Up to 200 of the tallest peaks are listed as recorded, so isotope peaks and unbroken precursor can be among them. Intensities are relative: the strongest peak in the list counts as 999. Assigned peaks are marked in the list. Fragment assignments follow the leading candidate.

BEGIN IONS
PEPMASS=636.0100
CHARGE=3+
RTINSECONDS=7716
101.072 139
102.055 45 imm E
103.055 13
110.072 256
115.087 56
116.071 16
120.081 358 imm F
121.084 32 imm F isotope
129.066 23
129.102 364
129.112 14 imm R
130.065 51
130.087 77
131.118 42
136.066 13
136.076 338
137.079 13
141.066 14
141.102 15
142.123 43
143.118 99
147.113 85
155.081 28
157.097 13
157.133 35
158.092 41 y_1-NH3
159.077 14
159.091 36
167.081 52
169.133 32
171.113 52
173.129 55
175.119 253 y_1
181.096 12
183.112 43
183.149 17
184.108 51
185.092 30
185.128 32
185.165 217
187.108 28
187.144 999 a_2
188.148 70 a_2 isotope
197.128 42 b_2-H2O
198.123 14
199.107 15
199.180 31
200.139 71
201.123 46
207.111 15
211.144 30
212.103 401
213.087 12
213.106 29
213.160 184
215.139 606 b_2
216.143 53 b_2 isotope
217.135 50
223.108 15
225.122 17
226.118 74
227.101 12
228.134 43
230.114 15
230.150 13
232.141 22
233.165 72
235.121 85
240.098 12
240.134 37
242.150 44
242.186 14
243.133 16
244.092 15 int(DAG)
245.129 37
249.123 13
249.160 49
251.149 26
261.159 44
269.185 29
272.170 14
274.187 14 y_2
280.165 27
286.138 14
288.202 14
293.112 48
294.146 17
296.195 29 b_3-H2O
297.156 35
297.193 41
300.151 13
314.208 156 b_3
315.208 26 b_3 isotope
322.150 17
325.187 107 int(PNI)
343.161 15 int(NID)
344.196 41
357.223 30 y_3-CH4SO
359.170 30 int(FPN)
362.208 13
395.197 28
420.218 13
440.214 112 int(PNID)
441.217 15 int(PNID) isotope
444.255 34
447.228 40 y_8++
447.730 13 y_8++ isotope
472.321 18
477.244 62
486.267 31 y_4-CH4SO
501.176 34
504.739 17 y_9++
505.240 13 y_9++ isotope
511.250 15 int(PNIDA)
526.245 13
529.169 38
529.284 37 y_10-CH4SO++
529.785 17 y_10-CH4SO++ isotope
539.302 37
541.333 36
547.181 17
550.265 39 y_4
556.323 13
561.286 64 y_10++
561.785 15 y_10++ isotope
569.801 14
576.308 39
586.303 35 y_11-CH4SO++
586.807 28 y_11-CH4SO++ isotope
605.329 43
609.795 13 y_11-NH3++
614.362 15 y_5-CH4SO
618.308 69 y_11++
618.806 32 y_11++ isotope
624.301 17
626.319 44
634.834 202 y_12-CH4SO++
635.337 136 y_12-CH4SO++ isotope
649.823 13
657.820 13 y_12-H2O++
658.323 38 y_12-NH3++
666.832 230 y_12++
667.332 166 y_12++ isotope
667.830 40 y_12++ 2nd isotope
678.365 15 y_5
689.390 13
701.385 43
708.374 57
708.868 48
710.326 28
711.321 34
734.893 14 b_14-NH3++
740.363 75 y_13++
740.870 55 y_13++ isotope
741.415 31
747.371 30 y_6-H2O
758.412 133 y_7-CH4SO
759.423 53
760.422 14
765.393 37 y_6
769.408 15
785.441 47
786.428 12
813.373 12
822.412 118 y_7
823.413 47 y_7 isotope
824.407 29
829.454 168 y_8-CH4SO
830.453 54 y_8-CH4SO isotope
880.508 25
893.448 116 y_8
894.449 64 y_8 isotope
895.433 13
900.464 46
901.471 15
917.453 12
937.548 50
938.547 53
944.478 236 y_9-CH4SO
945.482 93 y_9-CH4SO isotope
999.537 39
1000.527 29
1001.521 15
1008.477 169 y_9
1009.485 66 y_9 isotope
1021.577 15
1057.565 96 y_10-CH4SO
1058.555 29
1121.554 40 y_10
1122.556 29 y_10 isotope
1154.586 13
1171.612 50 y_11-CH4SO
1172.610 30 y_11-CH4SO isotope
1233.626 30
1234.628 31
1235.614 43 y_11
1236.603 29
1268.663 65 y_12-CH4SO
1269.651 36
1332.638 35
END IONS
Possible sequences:
  TLVLFPNIDAGSKEM[Oxidation]VR, 0.99
Mods: oxidation on M15
Explained intensity: 52%
Bond coverage: 14 of 16
From protein: Bifunctional UDP-N-acetylglucosamine 2-epimerase/N-acetylmannosamine kinase (GNE, Q9Y223)
Position in protein: 247-263
Protein's organism: Homo sapiens
Residues whose order the peaks leave open: T1-L2, E14-M15

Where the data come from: The origin of the sample is Homo sapiens. Sample details: material: primary fibroblasts; treatment: interleukin 1-beta; extract: cytoplasmic fraction; method: Q Exactive, data-dependent, label-free. For digestion, trypsin was used. The spectra were recorded with HCD fragmentation.